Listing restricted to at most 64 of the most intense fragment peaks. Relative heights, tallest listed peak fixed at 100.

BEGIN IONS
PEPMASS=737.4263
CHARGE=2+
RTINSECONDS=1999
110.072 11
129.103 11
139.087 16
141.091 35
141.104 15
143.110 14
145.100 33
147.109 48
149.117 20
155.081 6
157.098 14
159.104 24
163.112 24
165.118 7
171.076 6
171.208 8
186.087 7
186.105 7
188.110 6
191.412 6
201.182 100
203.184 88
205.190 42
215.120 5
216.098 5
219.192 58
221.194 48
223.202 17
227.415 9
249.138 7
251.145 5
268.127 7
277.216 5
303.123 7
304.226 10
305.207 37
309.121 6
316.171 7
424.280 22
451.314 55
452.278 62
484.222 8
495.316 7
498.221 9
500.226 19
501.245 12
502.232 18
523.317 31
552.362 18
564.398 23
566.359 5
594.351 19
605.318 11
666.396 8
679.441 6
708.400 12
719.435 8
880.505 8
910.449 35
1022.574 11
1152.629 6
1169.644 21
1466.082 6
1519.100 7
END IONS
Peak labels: b1 (452.278); y1 (451.314); b6 (910.449); b2 (523.317); y2 (564.398); a1 (424.280); b3 (594.351); b4 (708.400); y7 (1022.574); y5 (880.505); a2 (495.316); a3 (566.359)
Proposed sequence: (itraq8)-FAANSDLK(itraq8) [99%]
Chemical formula: C52[13C]14H108N16[15N]2O19; Calculated monoisotopic mass: 1472.8449 Da; Error: -4.6 ppm; Share of listed intensity explained: 24%; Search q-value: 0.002; Measured neutral mass: 1472.838 Da; Residues the ladder does not order: S5-D6

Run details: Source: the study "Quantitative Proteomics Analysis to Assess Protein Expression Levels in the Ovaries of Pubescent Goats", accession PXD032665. Species: Capra hircus. Sample conditions: strain: Anhui white goat; material: ovary; itraq mix: prepubertal and pubertal ovaries. The digest was prepared with trypsin. The measurements were made on Q Exactive HF.